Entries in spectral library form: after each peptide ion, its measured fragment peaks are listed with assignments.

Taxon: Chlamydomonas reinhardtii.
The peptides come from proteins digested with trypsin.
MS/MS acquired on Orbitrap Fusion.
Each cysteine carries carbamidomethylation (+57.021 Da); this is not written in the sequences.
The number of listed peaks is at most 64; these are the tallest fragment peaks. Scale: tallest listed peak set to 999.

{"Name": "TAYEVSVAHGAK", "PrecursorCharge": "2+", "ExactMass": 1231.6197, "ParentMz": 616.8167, "m_z": [86.097,101.071,102.055,110.071,136.076,139.917,145.097,147.113,173.092,201.087,235.108,265.117,275.170,293.112,318.144,336.155,412.230,448.232,465.198,483.267,530.779,582.335,593.650,669.364,768.436,879.459,897.473,1060.529], "RelativeIntensity": [48,48,40,55,999,38,467,57,426,166,40,187,63,404,43,63,269,51,72,172,52,153,59,599,486,49,391,222], "label": ["","","immonium E","immonium H","immonium Y","","a2","y1","b2","","int. AY","int. YE-CO","y3","int. YE","b3-H2O","b3","y4","","b4","y5","y10++","y6","","y7","y8","y9-H2O","y9",""]}
Confidence: 99%

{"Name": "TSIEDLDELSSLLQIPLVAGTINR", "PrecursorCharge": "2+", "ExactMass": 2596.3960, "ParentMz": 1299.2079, "m_z": [253.858,289.160,560.315,631.353,730.422,774.352,867.380,940.556,1053.648,1181.703,1182.678,1294.780,1407.874,1494.893,1581.928,1695.017,1939.124], "RelativeIntensity": [31,35,116,185,53,41,48,999,257,226,42,226,111,201,279,43,39], "label": ["","y2","y5","y6","y7","b7","","y9","y10","y11","","y12","y13","y14","y15","y16",""]}
Confidence: 99%

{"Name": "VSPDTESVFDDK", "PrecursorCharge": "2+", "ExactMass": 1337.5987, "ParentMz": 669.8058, "m_z": [115.076,123.080,147.113,159.112,185.091,187.107,209.078,213.087,247.143,262.140,323.147,341.156,351.142,359.027,361.026,369.150,567.753,576.755,710.338,731.402,940.418,1055.446,1152.503], "RelativeIntensity": [207,169,365,571,208,266,246,338,199,604,276,273,215,321,335,217,315,999,513,218,710,307,281], "label": ["","","y1","a2","int. SP","b2","","int. PD","int. VF","y2","","","","","","","y10-H2O++","y10++","y6","","y8","y9","y10"]}
Confidence: 99%